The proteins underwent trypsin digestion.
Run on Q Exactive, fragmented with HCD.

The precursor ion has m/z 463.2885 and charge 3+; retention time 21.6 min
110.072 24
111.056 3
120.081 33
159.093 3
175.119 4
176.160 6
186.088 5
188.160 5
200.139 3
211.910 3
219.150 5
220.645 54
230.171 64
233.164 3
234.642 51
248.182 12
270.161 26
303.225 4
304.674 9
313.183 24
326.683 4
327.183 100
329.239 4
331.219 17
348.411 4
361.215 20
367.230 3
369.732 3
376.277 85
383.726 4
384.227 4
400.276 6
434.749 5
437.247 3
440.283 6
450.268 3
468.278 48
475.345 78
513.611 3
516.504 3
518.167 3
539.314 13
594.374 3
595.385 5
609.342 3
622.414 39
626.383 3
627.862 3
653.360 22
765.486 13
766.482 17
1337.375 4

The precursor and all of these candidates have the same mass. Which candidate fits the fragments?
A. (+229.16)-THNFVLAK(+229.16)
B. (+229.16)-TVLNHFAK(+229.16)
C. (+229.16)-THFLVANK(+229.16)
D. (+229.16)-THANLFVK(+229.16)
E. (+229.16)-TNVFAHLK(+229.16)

Answer D: (+229.16)-THANLFVK(+229.16). Count the b and y ions that match: 4 for A, 3 for B, 4 for C, 11 for D and 2 for E.

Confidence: 99%
Annotated peaks: y1 +K(+229.16) = 376.277, y2 +V = 475.345, y3 +F = 622.414, b1 +(+229.16)-T = 331.219, b2 +H = 468.278, b2++ = 234.642, b3 +A = 539.314, b3++ = 270.161, b4 +N = 653.360, b4++ = 327.183, b5++ +L = 383.726, b2-H2O = 450.268, a1 = 303.225, a2 = 440.283, int. AN = 186.088, imm H = 110.072, imm F = 120.081, cleaved tag = 230.171